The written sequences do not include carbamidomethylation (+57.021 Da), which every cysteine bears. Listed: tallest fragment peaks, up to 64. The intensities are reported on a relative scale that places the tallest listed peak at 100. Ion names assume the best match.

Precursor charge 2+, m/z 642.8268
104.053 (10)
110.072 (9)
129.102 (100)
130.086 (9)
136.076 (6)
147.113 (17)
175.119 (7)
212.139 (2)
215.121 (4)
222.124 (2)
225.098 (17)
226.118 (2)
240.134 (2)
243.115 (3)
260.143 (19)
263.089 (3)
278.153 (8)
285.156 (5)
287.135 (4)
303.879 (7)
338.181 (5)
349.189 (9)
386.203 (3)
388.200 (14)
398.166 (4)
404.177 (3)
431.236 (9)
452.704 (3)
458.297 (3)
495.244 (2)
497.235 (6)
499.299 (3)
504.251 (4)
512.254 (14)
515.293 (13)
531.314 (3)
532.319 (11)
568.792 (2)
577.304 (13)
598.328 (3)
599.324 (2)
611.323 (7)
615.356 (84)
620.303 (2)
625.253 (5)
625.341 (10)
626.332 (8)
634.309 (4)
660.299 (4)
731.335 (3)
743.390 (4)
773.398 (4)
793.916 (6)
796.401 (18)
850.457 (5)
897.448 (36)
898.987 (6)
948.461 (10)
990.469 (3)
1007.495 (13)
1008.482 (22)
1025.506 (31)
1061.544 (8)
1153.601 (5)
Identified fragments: y1 +K at 147.113 | y2 +M at 278.153 | y3 +A at 349.189 | y4 +Y at 512.254 | y5 +V at 611.323 | y7 +GQ at 796.401 | y8 +T at 897.448 | y9 +Q at 1025.506 | y10 +K at 1153.601 | y10^2 at 577.304 | b2 +MK at 260.143 | b3 +Q at 388.200 | b7 at 773.398 | b9 +YA at 1007.495 | b9^2 at 504.251 | y1-H2O at 129.102 | y1-NH3 at 130.086 | y9-NH3 at 1008.482 | y10-NH3^2 at 568.792 | b2-NH3 at 243.115 | b9-NH3 at 990.469 | b9-H2O^2 at 495.244 | parent-NH3^2 at 634.309 | internal GQV at 285.156 | internal QTG at 287.135 | internal TGQV at 386.203 | immonium M at 104.053 | immonium Y at 136.076
First choice: MKQTGQVYAMK
Confidence: confident
Modified residues: none
Chemical formula: C55H93N15O16S2
Monoisotopic mass: 1283.6366 Da
Precursor error: +1.9 ppm
Intensity explained: 58%
Cleavages seen: 9 of 10

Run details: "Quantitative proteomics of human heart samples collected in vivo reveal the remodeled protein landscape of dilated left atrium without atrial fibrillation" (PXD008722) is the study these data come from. The sample analysed here came from Homo sapiens. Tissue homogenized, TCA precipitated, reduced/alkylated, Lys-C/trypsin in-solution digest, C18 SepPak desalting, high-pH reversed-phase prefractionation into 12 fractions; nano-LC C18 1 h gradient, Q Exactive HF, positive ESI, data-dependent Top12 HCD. Recorded for this sample: material: right atrium biopsy; clinical group: mitral valve regurgitation; fraction: 10. Digestion was done with trypsin. Fragmentation was carried out by HCD.